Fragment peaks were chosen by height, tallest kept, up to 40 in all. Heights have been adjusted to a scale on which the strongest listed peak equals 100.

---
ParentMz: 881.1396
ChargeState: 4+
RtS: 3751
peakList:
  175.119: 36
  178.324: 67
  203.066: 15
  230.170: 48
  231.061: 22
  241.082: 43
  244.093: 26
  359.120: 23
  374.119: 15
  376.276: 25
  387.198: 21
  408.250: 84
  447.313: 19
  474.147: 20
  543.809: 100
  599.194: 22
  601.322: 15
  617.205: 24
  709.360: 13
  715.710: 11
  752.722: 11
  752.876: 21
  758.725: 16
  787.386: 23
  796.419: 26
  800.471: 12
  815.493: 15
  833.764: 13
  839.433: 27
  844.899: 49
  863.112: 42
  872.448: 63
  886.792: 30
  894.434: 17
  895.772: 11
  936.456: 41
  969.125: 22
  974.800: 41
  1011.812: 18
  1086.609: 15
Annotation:
- y8++, 543.81
- y5++, 408.25
- y14-H3PO4++, 844.90
- intact tag, 230.17
- b2-H2O, 241.08
- y1, 175.12
- internal DQ, 244.09
- b5, 617.21
- internal DDQ, 359.12
- y13-H3PO4++, 787.39
- internal DD, 231.06
- b5-H2O, 599.19
- y22+++, 969.13
- y3, 387.20
- y12++, 752.88
- internal DDQD, 474.15
- y15-H3PO4++, 894.43
- y5, 815.49
- y9++, 601.32
- b3, 374.12
- internal DD-CO, 203.07
- y8, 1086.61
- y11++, 709.36
- y20+++, 895.77
Leading candidate: (ac)-TDDQDC(mmts)AAELEK(tmt)VDS(ph)SSEDGVDAK(tmt)PDR
Estimated probability: 90%
Could also be: (ac)-TDDQDC(mmts)AAELEK(tmt)VDSS(ph)SEDGVDAK(tmt)PDR, 10%
Same sequence; the site is what is uncertain.
Modified residues: acetylation on the N-terminus, methylthio (MMTS) blocking on C6, a TMT 6/10/11-plex tag on K12, phosphorylation on S15 and a TMT 6/10/11-plex tag on K24
Chemical formula: C133[13C]8H228N35[15N]2O61PS2
Precursor mass error: +0.8 ppm
Explained intensity: 60%
Bonds covered: 10 of 26
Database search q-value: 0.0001
Source protein: Caspase-7 (Casp7, P97864)
Residues: 2-28
Neutral mass: 3520.529 Da

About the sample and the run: The sample was taken from Mus musculus. Proteins were cut into peptides with trypsin. Recorded on Orbitrap Fusion Lumos.